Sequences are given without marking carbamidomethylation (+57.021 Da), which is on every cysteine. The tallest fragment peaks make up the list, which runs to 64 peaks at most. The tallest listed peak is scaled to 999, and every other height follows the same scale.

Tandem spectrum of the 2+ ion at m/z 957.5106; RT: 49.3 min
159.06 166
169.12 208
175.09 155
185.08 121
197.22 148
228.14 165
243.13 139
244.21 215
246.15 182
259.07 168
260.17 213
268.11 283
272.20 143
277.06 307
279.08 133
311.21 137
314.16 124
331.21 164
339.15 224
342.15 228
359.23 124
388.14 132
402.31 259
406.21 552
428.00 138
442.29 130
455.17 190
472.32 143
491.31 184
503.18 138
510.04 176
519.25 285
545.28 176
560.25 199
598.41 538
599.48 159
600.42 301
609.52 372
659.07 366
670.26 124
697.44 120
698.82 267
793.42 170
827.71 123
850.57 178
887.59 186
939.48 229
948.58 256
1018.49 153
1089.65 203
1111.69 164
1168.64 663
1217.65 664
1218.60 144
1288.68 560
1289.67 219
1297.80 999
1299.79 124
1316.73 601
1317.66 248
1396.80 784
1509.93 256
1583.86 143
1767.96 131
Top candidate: RSQLDASEMAQVPVAALK (0.99)
Modified residues: none
Precursor error: +1.4 ppm
Intensity explained: 45%
Backbone bonds with an ion: 11 of 17
Identified fragments:
159.06 166 unassigned
169.12 208 unassigned
175.09 155 unassigned
185.08 121 unassigned
197.22 148 unassigned
228.14 165 unassigned
243.13 139 unassigned
244.21 215 b2
246.15 182 unassigned
259.07 168 unassigned
260.17 213 y2
268.11 283 unassigned
272.20 143 unassigned
277.06 307 unassigned
279.08 133 unassigned
311.21 137 unassigned
314.16 124 unassigned
331.21 164 y3
339.15 224 unassigned
342.15 228 unassigned
359.23 124 unassigned
388.14 132 unassigned
402.31 259 y4
406.21 552 unassigned
428.00 138 unassigned
442.29 130 unassigned
455.17 190 unassigned
472.32 143 unassigned
491.31 184 unassigned
503.18 138 unassigned
510.04 176 b9++
519.25 285 unassigned
545.28 176 b10++
560.25 199 unassigned
598.41 538 y6
599.48 159 y6 iso1
600.42 301 b5
609.52 372 b11++
659.07 366 b12++
670.26 124 unassigned
697.44 120 y7
698.82 267 unassigned
793.42 170 unassigned
827.71 123 unassigned
850.57 178 unassigned
887.59 186 b8
939.48 229 unassigned
948.58 256 prec-H2O++
1018.49 153 b9
1089.65 203 b10
1111.69 164 unassigned
1168.64 663 unassigned
1217.65 664 b11
1218.60 144 b11 iso1
1288.68 560 a12
1289.67 219 unassigned
1297.80 999 unassigned
1299.79 124 unassigned
1316.73 601 b12
1317.66 248 b12 iso1
1396.80 784 b13-NH3
1509.93 256 unassigned
1583.86 143 b15
1767.96 131 b17

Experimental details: The biological source of the sample is Trypanosoma brucei. Biotin labelling (100 µM, 20 min), mitochondrial isolation, streptavidin bead pulldown, SDS-aided on-bead precipitation and trypsin digestion; nano-LC on a 65 cm CSH C18 column, Orbitrap Fusion Lumos, DDA with HCD and ion trap MS2. Conditions of this sample: strain: procyclic form 29-13; material: mitochondrial extract; extract: streptavidin pulldown of biotinylated proteins; genotype: parental (no TurboID). Proteins were subjected to digestion with trypsin. Spectra were recorded on Orbitrap Fusion Lumos using HCD fragmentation. Fragment m/z values are accurate only to about 0.5.